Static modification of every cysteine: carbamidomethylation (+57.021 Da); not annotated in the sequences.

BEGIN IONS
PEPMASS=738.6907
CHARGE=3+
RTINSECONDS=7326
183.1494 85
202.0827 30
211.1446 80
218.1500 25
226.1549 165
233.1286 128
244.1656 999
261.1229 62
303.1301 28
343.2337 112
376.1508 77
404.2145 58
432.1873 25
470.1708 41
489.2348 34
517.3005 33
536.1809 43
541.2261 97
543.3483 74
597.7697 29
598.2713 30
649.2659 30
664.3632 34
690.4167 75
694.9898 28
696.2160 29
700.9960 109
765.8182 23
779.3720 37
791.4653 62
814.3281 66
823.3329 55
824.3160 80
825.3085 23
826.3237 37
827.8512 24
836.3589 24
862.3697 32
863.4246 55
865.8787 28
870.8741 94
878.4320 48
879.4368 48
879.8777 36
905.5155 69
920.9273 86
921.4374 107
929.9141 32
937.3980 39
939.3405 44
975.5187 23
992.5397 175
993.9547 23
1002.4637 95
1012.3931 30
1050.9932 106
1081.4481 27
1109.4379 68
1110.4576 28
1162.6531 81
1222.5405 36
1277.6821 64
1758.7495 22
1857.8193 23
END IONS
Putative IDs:
- IPYDCCKDGISNTFSIVPK (very high, 99%)
Elemental formula: C97H152N24O31S2
Monoisotopic mass: 2213.0497 Da
Mass error: +0.3 ppm
Share of listed intensity explained: 75%
Cleavages seen: 16 of 18
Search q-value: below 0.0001
Source protein: Formate acetyltransferase (pflB, Q99WZ7)
Location: 649-667
Organism: Staphylococcus aureus
Interpreted peaks:
  244.1656 y(2) +PK
  343.2337 y(3) +V
  543.3483 y(5) +SI
  690.4167 y(6) +F
  791.4653 y(7) +T
  905.5155 y(8) +N
  992.5397 y(9) +S
  1162.6531 y(11) +GI
  1277.6821 y(12) +D
  863.4246 y(15)^2+ +CCK
  920.9273 y(16)^2+ +D
  1002.4637 y(17)^2+ +Y
  1050.9932 y(18)^2+ +P
  700.9960 y(18)^3+
  211.1446 b(2) +IP
  489.2348 b(4) +YD
  649.2659 b(5) +C
  937.3980 b(7) +CK
  1109.4379 b(9) +DG
  1222.5405 b(10) +I
  836.3589 b(14)^2+
  1758.7495 b(15) +S
  879.8777 b(15)^2+
  226.1549 y(2)-H2O
  975.5187 y(9)-NH3
  993.9547 y(17)-NH3^2+
  827.8512 b(14)-NH3^2+
  870.8741 b(15)-H2O^2+
  183.1494 a(2)
  1081.4481 a(9)
  202.0827 int(SN)
  233.1286 int(PY-CO)
  261.1229 int(PY)
  303.1301 int(SNT)
  376.1508 int(PYD)
  536.1809 int(PYDC)
  696.2160 int(PYDCC)

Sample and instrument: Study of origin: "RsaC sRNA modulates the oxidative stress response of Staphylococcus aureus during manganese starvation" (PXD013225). Organism of origin: Staphylococcus aureus. Recorded for this sample: material: cytoplasmic proteins; method: label-free nanoLC-MS/MS. The protease used was trypsin.